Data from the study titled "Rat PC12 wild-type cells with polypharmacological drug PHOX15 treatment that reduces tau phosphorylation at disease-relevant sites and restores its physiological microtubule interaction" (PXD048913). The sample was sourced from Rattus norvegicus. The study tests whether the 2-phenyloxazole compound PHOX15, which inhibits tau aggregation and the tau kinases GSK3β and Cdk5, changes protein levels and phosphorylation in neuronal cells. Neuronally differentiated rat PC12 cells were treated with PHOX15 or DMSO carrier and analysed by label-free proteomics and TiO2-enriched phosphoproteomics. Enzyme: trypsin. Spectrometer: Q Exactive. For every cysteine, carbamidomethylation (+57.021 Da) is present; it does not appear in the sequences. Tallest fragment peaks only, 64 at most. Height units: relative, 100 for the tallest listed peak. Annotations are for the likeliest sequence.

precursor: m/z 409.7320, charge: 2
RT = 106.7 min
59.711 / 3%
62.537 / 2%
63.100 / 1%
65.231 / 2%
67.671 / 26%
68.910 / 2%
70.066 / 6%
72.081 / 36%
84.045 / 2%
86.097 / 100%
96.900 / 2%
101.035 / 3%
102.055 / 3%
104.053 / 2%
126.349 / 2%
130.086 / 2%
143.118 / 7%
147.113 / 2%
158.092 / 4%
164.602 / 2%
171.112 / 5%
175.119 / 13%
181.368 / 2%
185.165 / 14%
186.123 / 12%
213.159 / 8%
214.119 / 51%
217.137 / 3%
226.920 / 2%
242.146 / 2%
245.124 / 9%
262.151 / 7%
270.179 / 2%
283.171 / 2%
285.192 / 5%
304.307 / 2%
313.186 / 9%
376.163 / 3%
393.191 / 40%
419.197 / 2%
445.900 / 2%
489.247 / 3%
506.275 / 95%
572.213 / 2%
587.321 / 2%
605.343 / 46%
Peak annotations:
| m/z | ion |
|---|---|
| 175.119 | y1 +R |
| 262.151 | y2 +S |
| 393.191 | y3 +M |
| 506.275 | y4 +L |
| 605.343 | y5 +V |
| 101.035 | b1 +(carb)-G |
| 214.119 | b2 +L |
| 313.186 | b3 +V |
| 158.092 | y1-17 |
| 245.124 | y2-17 |
| 376.163 | y3-17 |
| 489.247 | y4-17 |
| 186.123 | a2 |
| 285.192 | a3 |
| 185.165 | internal-LV-28 |
| 213.159 | internal-LV |
| 72.081 | immonium V |
| 86.097 | immonium L/I |
| 104.053 | immonium M |
Putative peptide: (carb)-GLVLMSR (0.85); or something unlisted (0.15)
PTMs: carbamylation on the N-terminus | Formula: C34H63N11O10S | Calculated monoisotopic mass: 817.4480 Da | Mass error: +1.8 ppm | Explained intensity: 84% | Backbone bonds with an ion: 6 of 6 | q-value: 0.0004 | Protein: Calnexin (Canx, P35565) | Protein positions: 120-126 | Organism: Rattus norvegicus | Neutral mass: 817.449 Da